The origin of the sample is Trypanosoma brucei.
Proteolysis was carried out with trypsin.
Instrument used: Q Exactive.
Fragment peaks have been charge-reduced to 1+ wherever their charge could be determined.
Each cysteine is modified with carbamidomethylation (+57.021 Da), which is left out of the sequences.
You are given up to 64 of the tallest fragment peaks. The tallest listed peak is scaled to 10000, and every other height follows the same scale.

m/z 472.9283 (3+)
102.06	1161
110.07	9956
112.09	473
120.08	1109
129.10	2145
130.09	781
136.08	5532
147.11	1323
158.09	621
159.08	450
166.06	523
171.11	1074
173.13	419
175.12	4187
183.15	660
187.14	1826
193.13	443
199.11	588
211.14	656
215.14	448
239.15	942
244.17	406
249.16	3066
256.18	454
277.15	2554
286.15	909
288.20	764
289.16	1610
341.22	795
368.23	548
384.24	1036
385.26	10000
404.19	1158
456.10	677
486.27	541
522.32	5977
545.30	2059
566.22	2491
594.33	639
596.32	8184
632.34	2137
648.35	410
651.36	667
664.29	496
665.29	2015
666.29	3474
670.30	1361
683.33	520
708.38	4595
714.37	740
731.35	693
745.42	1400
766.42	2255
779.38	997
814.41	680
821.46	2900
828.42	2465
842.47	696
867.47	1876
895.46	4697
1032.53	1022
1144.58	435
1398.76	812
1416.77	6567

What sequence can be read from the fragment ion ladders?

Charge 3+ and m/z 472.9283 put the neutral mass of the precursor at 1415.763 Da.

Start at 19.018 (water plus a proton) and follow the y series from the C-terminus:
y1 175.12: +156.10 = R
y2 288.20: +113.08 = L/I
y3 385.26: +97.06 = P
y4 522.32: +137.06 = H
y5 651.36: +129.04 = E
y6 708.38: +57.02 = G
y7 821.46: +113.08 = L/I
Gap between the last y ion and the whole peptide (MH+): 595.31 = a gap, left open

b ions read from the N-terminal end; the starting point is a proton (1.007):
b2 256.18: +255.17 = a gap that may be R + V (this step gives no order)
b3 384.24: +128.06 = Q
b5 596.32: +212.08 = a gap that may be D + P (this step gives no order)
b7 766.42: +170.10 = a gap that may be A + V, or G + L/I (this step gives no order)
b8 895.46: +129.04 = E
b9 1032.53: +137.07 = H
The gap from the last b ion to the whole peptide (MH+, less water) is 366.23, which corresponds to a gap, left open

Result: <255.17>Q<212.08>LGEHPLR, incomplete where a mass is shown. Mass does not tell L from I, so L stands for either.

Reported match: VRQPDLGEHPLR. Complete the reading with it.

Gap 255.17 -> VR (255.170)
Gap 212.08 -> PD (212.080)
Peptide mass: 1415.763 Da (calculated).

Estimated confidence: very high, 99%
Peaks accounted for: y3 385.26, imm(H) 110.07, b5 596.32, parent 1416.77, y4 522.32, b8 895.46, y6 708.38, y1 175.12, y7 821.46, b7 766.42, a8 867.47, imm(E) 102.06, LG internal 171.11, b3 384.24, b9 1032.53, b2-NH3 239.15, y2 288.20, y5 651.36, PL-CO internal 183.15, PL internal 211.14, y1-NH3 158.09, y3-NH3 368.23, imm(R-NH3) 112.09, b2 256.18, y3^2 193.13, y10-NH3 1144.58